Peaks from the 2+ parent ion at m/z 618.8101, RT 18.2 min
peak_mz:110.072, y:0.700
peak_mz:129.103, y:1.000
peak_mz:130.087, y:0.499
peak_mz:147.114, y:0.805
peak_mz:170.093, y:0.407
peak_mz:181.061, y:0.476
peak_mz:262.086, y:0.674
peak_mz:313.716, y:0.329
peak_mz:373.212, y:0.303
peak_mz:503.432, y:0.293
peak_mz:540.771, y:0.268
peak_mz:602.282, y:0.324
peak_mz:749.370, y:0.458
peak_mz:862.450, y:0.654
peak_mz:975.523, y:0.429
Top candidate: NM(+15.99)LLDMNNKK
Est. probability: 0.90
Other contenders: nothing close
PTMs: oxidation on M2
Elemental formula: C50H89N15O17S2
Theoretical neutral mass: 1235.6002 Da
Bond coverage: 4 of 9
Neutral mass: 1235.606 Da
Residues the ladder does not order: N1-M2, D5-K9
Assignments: 129.103 y1-H2O | 130.087 y1-NH3 | 147.114 y1 | 262.086 b2 | 749.370 y6 | 862.450 y7 | 975.523 y8

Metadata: Sample from Saccharomyces cerevisiae. Sample conditions: material: mitochondria; genotype: fmp40 deletion; method: Orbitrap Exploris 480, DDA positive mode. The peptides result from digestion with trypsin. The peptide ions were fragmented by HCD.